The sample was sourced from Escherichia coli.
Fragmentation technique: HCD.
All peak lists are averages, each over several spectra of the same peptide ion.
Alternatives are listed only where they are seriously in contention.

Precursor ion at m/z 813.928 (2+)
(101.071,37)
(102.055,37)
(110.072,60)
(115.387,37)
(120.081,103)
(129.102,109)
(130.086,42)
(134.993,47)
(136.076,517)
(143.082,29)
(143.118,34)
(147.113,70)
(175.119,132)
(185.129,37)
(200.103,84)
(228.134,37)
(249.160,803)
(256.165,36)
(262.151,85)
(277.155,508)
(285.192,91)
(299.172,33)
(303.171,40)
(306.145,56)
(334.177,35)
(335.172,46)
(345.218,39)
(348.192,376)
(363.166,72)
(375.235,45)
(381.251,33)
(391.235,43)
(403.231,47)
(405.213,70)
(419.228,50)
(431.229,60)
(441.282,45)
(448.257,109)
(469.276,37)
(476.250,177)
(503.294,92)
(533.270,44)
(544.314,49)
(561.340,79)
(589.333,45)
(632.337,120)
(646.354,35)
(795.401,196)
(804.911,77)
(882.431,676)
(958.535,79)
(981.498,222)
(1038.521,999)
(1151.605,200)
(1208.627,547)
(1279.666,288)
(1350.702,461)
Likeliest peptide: YIAAGLGVSYEQLSR
Confidence: confident, 99%
Intensity explained: 83%
Cleavages seen: 13 of 14
Order not shown by the fragments: Y1-I2
Peak assignments: 175.119 is y1 +R; 262.151 is y2 +S; 375.235 is y3 +L; 503.294 is y4 +Q; 632.337 is y5 +E; 795.401 is y6 +Y; 882.431 is y7 +S; 981.498 is y8 +V; 1038.521 is y9 +G; 1151.605 is y10 +L; 1208.627 is y11 +G; 1279.666 is y12 +A; 1350.702 is y13 +A; 277.155 is b2 +YI; 348.192 is b3 +A; 419.228 is b4 +A; 476.250 is b5 +G; 589.333 is b6 +L; 646.354 is b7 +G; 249.160 is a2; 391.235 is a4; 448.257 is a5; 561.340 is a6; 143.082 is internal AA; 185.129 is internal IA; 200.103 is internal AAG; 228.134 is internal GLG; 256.165 is internal IAA; 299.172 is internal AGLG; 101.071 is Q immonium; 102.055 is E immonium; 136.076 is Y immonium